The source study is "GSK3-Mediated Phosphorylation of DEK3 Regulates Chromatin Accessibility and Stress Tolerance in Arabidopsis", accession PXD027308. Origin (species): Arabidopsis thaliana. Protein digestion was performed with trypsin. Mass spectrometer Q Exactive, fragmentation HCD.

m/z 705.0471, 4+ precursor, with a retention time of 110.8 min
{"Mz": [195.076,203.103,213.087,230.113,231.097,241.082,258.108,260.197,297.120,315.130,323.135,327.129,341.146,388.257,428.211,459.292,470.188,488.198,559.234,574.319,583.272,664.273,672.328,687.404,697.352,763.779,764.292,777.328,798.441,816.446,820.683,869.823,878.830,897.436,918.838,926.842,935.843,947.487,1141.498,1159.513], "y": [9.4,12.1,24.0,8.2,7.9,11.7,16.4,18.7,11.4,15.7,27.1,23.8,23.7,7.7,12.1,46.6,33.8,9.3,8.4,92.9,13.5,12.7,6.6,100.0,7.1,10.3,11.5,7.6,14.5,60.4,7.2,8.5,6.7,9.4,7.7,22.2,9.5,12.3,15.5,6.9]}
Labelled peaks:
  260.197 y2 +IK
  388.257 y3 +Q
  459.292 y4 +A
  574.319 y5 +D
  687.404 y6 +I
  816.446 y7 +E
  947.487 y8 +M
  777.328 y20+++
  231.097 b2 +ET
  488.198 b4 +QE
  1159.513 b10
  878.830 b15++
  935.843 b16++ +N
  798.441 y7-H2O
  213.087 b2-H2O
  341.146 b3-H2O
  470.188 b4-H2O
  583.272 b5-H2O
  897.436 b8-H2O
  1141.498 b10-H2O
  763.779 b13-H2O++
  869.823 b15-H2O++
  926.842 b16-H2O++
  203.103 a2
  230.113 int. TQ
  258.108 int. QE
  315.130 int. DAQ
  327.129 int. PDN
  428.211 int. IDAQ
Suggested sequence: ETQELAKDEDM[Oxidation]AEPDNMEIDAQIK + a calcium ion in place of two protons (+37.947 Da) (site open)
Certainty: probable, 85%
Alternative assignments: ETQELAKDEDMAEP[Oxidation]DNMEIDAQIK + a calcium ion in place of two protons (+37.947 Da) (site open) [unlikely, 5%]
Positional isomers that this scan does not fully resolve.